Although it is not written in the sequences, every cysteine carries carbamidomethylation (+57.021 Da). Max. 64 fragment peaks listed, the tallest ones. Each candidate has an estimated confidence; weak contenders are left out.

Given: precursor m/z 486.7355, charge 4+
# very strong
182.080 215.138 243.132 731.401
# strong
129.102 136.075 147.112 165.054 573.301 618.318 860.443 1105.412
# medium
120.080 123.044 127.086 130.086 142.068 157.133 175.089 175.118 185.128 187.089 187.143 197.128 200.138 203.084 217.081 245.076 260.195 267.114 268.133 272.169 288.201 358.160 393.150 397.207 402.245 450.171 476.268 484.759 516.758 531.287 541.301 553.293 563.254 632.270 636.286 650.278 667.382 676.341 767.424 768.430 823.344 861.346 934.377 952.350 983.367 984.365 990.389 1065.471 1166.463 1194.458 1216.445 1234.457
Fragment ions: 147.112 y1 +K | 516.758 y9^2 | 573.301 y10^2 +L | 129.102 y1-H2O | 130.086 y1-NH3 | 200.138 y2-H2O | 484.759 y9-CH4SO^2 | 541.301 y10-CH4SO^2 | 393.150 b4-H2O | 450.171 b5-H2O | 563.254 b6-H2O | 650.278 b7-H2O
Interpretation: EGSHGLSMLGRPDIEM[Oxidation]AK, probability 0.60
Measured neutral mass: 1942.913 Da

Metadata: The analysed material came from Mus musculus. The study examines how pancreatic cancer-induced cachexia changes the active kinome of skeletal muscle. Mice received orthotopic pancreatic cancer cells or a sham surgery. Quadriceps muscle was collected when tumour-bearing mice showed cachexia and was profiled by kinase inhibitor bead enrichment and LC-MS/MS. The sample: strain: C57BL/6J; material: quadriceps muscle; extract: multiplexed kinase inhibitor bead enrichment. For digestion, trypsin was used. For these measurements the instrument was Q Exactive HF and fragmentation was done by HCD.